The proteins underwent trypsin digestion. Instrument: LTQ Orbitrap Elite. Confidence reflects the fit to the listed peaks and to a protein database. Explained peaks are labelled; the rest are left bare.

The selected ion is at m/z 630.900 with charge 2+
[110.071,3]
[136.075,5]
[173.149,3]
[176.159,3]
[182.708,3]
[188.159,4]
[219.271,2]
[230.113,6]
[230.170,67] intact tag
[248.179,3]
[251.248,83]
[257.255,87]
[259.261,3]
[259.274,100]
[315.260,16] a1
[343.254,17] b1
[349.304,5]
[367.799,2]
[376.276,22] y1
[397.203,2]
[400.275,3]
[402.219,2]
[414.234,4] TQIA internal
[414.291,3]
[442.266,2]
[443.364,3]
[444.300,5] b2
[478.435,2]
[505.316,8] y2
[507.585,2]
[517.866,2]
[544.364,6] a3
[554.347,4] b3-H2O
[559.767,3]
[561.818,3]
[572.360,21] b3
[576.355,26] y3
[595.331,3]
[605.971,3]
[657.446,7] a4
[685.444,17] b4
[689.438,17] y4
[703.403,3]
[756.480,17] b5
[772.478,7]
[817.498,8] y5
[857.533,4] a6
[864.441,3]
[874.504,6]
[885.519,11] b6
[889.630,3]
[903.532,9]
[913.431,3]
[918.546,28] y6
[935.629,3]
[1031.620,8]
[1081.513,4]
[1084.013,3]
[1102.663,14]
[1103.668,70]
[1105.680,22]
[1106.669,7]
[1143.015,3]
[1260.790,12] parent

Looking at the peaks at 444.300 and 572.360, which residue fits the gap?
The residue matching the gap of 128.060 is glutamine (Q), residue mass 128.059.

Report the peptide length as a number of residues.
7 residues.

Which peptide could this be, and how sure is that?
[+229.1629]-LTQIAEK[+229.1629]
Conf.: very high, 99%
Alternatives: none in contention

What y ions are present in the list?
y1, y2, y3, y4, y5 and y6.

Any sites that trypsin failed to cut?
None were missed.

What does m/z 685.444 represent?
Peak m/z 685.444 -> b4: the first 4 residues (LTQI), charge 1+.